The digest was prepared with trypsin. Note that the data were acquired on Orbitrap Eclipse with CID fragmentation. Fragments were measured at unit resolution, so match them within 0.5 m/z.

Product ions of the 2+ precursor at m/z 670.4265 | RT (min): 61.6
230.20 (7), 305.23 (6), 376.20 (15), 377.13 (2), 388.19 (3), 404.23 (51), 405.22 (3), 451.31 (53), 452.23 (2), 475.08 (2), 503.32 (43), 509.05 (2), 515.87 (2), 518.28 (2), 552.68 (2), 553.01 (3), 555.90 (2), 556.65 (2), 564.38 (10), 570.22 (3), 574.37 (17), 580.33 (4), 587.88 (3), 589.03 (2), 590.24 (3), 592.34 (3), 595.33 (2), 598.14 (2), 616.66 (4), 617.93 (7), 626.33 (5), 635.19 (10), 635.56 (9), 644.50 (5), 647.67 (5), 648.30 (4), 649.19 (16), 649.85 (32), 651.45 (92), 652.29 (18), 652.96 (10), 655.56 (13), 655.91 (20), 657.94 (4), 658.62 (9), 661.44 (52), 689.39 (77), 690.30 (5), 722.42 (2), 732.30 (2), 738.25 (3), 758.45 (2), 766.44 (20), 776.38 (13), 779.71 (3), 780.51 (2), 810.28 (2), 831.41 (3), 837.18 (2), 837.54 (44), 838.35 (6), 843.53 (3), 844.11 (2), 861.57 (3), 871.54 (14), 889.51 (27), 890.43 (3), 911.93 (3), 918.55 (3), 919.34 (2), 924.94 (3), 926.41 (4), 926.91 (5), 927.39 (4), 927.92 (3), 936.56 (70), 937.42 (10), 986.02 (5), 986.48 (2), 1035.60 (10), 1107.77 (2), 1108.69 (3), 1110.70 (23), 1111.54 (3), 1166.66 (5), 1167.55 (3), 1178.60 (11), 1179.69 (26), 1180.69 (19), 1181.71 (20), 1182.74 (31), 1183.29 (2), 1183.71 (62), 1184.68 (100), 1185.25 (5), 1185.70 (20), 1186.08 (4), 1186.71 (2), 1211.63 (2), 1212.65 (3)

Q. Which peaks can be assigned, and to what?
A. 451.31 = y1, 564.38 = y2, 651.45 = y3, 766.44 = y4, 837.54 = y5, 936.56 = y6, 404.23 = b1, 503.32 = b2, 574.37 = b3, 689.39 = b4, 776.38 = b5, 889.51 = b6, 918.55 = y6-H2O, 758.45 = b5-H2O, 871.54 = b6-H2O, 376.20 = a1, 861.57 = a6, 661.44 = precursor-H2O^2, 405.22 = b1 isotope, 452.23 = y1 isotope, 652.29 = y3 isotope, 690.30 = b4 isotope, 838.35 = y5 isotope, 890.43 = b6 isotope, 937.42 = y6 isotope

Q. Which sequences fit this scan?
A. (+304.21)-VVADSIK(+304.21)
Confidence in the match: confident

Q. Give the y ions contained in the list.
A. y1, y2, y3, y4, y5 and y6.

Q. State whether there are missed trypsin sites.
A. No site was missed.

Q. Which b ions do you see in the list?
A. b1, b2, b3, b4, b5 and b6.

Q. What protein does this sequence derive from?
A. 5'-nucleotidase (KY5_3801c, A0A291QAT5), residues 535 to 541.